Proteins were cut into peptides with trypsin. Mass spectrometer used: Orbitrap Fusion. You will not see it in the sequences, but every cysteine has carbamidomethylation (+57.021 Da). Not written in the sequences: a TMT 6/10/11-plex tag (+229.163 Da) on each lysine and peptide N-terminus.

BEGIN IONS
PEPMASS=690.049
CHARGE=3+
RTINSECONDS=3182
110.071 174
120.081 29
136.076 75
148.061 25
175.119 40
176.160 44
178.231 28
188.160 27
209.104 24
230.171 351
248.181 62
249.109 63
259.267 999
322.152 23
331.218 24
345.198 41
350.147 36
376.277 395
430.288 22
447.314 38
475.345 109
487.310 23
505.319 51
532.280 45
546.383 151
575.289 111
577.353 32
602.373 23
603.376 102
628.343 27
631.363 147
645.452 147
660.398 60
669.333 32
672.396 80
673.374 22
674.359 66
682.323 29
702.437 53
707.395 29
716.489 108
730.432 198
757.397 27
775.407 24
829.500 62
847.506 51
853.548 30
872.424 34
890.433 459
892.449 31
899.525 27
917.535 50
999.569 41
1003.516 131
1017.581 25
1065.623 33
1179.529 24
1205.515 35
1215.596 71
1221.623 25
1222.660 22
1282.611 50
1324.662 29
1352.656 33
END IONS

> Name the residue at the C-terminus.
Lysine, symbol K.

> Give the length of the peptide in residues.
Length: 15 residues.

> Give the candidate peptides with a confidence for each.
N(deam)TEVTDIPDHAVAVK [0.99]

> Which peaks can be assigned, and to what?
immonium H = 110.071 | intact tag = 230.171 | b1 = 345.198 | internal PDH = 350.147 | y1 = 376.277 | y2 = 475.345 | y3 = 546.383 | b3 = 575.289 | y4 = 645.452 | b4 = 674.359 | y5 = 716.489 | b5-H2O = 757.397 | b5 = 775.407 | y6 = 853.548 | b6-H2O = 872.424 | b6 = 890.433 | b7 = 1003.516 | y8 = 1065.623 | b9 = 1215.596 | a10 = 1324.662 | b10 = 1352.656

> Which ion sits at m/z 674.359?
Peak at m/z 674.359, assigned b4: the first 4 residues (NTEV), charge 1+.

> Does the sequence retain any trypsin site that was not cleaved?
Missed sites: 0.